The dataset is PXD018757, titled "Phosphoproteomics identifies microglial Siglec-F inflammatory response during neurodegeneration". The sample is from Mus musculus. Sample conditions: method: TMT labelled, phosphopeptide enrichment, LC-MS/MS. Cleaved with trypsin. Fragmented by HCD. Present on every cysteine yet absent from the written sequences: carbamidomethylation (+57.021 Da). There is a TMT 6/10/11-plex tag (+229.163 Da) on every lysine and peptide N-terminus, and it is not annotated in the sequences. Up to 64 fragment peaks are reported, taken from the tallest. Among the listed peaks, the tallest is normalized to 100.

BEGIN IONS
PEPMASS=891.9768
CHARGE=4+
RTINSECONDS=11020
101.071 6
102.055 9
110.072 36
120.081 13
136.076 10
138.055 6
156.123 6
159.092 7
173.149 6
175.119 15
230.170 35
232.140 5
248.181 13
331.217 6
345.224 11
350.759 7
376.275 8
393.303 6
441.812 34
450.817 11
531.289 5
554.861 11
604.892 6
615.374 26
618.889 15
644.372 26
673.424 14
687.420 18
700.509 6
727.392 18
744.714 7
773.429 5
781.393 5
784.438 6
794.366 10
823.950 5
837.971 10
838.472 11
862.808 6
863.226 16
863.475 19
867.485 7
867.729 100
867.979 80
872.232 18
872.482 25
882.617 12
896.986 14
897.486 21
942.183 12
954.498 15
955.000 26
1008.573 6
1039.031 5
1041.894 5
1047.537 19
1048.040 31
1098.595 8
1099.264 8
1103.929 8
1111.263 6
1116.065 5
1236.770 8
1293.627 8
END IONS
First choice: LKIS(ph)PEQHWDFTAEDLKDLGEIGR
How sure: high
Also possible: none in contention
Formula: C149[13C]12H254N36[15N]3O49P; Precursor mass error: +4.1 ppm; Share of listed intensity explained: 50%; Bond coverage: 11 of 23; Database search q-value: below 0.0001; Protein: Dual specificity mitogen-activated protein kinase kinase 4 (Map2k4, P47809); Residues: 85-108; Neutral mass: 3563.878 Da
Peak labels:
| m/z | ion |
|---|---|
| 101.071 | Q immonium |
| 102.055 | E immonium |
| 110.072 | H immonium |
| 120.081 | F immonium |
| 159.092 | W immonium |
| 175.119 | y(1) |
| 230.170 | cleaved tag |
| 232.140 | y(2) |
| 345.224 | y(3) |
| 350.759 | b(2) 2+ |
| 441.812 | b(4)-H3PO4 2+ |
| 531.289 | y(5) |
| 554.861 | b(6)-H3PO4 2+ |
| 615.374 | y(9) 2+ |
| 618.889 | b(7)-H3PO4 2+ |
| 644.372 | y(6) |
| 687.420 | b(8)-H3PO4 2+ |
| 700.509 | b(2) |
| 837.971 | b(10)-H3PO4 2+ |
| 838.472 | b(10)-H3PO4 2+ iso1 |
| 867.485 | prec-H3PO4 4+ |
| 882.617 | b(4)-H3PO4 |
| 896.986 | y(14) 2+ |
| 897.486 | y(14) 2+ iso1 |
| 954.498 | y(15) 2+ |
| 955.000 | y(15) 2+ iso1 |
| 1039.031 | y(16)-NH3 2+ |
| 1047.537 | y(16) 2+ |
| 1048.040 | y(16) 2+ iso1 |
| 1116.065 | y(17) 2+ |
| 1236.770 | b(7)-H3PO4 |